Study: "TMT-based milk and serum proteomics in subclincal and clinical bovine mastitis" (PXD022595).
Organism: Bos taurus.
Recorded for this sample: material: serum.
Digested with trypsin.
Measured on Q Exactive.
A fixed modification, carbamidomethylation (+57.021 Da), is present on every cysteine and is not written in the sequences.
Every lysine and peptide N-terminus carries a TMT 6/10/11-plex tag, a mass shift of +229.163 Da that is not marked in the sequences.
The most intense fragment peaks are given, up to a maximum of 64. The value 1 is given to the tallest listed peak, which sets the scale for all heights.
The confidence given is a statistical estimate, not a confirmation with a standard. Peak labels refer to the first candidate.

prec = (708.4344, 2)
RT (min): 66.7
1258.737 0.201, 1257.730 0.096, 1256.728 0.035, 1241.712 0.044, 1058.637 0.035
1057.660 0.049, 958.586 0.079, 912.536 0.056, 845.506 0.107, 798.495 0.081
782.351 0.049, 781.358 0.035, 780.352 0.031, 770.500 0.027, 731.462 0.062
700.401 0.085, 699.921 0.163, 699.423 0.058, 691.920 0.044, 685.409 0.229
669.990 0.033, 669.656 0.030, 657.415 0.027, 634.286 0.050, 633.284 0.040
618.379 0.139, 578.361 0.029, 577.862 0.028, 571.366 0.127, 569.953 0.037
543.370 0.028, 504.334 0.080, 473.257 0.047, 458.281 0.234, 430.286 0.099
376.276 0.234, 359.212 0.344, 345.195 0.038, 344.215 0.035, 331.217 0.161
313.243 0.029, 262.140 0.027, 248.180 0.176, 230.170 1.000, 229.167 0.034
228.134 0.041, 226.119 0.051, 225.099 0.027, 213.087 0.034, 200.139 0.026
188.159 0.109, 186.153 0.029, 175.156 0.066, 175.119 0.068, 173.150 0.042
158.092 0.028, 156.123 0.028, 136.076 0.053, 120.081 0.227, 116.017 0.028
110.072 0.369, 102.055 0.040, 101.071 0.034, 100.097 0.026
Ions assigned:
376.276 y(1) +K
504.334 y(2) +Q
618.379 y(3) +N
731.462 y(4) +I
845.506 y(5) +N
958.586 y(6) +L
1057.660 y(7) +V
359.212 b(1) +E
458.281 b(2) +V
571.366 b(3) +L
685.409 b(4) +N
798.495 b(5) +I
912.536 b(6) +N
331.217 a(1)
430.286 a(2)
543.370 a(3)
657.415 a(4)
770.500 a(5)
699.423 precursor-18(2+)
699.921 precursor-17(2+)
101.071 Q immonium
102.055 E immonium
230.170 cleaved tag
Best hit: EVLNINQK (secure, 99%)
Modified residues: only the fixed ones | Molecular formula: C57[13C]8H112N14[15N]2O18 | Calculated mass: 1414.8550 Da | Precursor mass error: -0.5 ppm | Matched intensity: 58% | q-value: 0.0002 | From protein: Complement C2 (C2, Q3SYW2) | Taxon: Bos taurus | Order taken from the database: none